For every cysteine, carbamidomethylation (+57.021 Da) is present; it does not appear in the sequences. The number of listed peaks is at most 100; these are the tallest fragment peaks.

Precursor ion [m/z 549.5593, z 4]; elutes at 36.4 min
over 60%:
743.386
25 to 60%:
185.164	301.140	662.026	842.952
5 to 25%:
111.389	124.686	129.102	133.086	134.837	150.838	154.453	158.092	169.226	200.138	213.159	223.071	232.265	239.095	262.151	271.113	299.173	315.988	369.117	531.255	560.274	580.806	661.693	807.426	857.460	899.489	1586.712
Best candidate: VINALAKPIDGRGEIVASESR, 90%
Theoretical neutral mass: 2194.2070 Da
Backbone bonds with an ion: 7 of 20
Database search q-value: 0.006
Neutral mass: 2194.208 Da
Residues the ladder does not order: V1-I2, N3-A4, P8-D10, G11-E19, S20-R21
Labelled peaks: 262.151 (y2), 580.806 (y11++), 743.386 (y14++), 807.426 (y15++), 842.952 (y16++), 899.489 (y17++), 661.693 (y19+++), 213.159 (b2), 158.092 (y1-NH3), 531.255 (y5-H2O), 185.164 (a2), 200.138 (int. AK), 299.173 (int. INA), 662.026 (y19+++ 13C)

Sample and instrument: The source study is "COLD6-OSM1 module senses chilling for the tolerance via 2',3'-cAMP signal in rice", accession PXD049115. organism=Oryza sativa. Experimental condition: material: seedling; genotype: COLD6ind-GFP transgenic; treatment: chilling 4 °C; time: 1 h chilling, three-leaf stage; extract: anti-GFP co-immunoprecipitation. Protein cleavage by trypsin. MS/MS on Orbitrap Fusion Lumos, fragmentation by HCD.